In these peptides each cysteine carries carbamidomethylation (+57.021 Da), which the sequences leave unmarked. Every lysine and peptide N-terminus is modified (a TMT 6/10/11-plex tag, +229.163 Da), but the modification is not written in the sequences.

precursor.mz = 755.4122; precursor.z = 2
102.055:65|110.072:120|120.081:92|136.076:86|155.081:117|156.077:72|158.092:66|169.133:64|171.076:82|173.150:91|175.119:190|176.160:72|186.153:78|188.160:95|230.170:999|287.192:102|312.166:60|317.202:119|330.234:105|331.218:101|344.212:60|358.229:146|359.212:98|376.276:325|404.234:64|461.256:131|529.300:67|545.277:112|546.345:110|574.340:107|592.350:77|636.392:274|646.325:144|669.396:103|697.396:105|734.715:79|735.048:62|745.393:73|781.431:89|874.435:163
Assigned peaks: 102.055 -> E immonium | 136.076 -> Y immonium | 230.170 -> intact tag | 331.218 -> a1+ | 359.212 -> b1+ | 376.276 -> y1+ | 545.277 -> b3+ | 636.392 -> y3+ | 646.325 -> b4+ | 745.393 -> b5+ | 874.435 -> b6+
Peptide call: EGETVEPYK (very high)
Elemental formula: C62[13C]8H110N12[15N]2O22
Monoisotopic mass: 1508.8128 Da
Precursor error: -2.0 ppm
Intensity explained: 47%
Cleavages seen: 6 of 8
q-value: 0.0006
Protein match: ATP-dependent RNA helicase A (DHX9, Q08211)
Location: 267-275
Organism: Homo sapiens

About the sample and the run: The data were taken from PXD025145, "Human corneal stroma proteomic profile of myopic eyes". The biological material was derived from Homo sapiens. Digestion: trypsin. MS/MS on Q Exactive, fragmentation by HCD.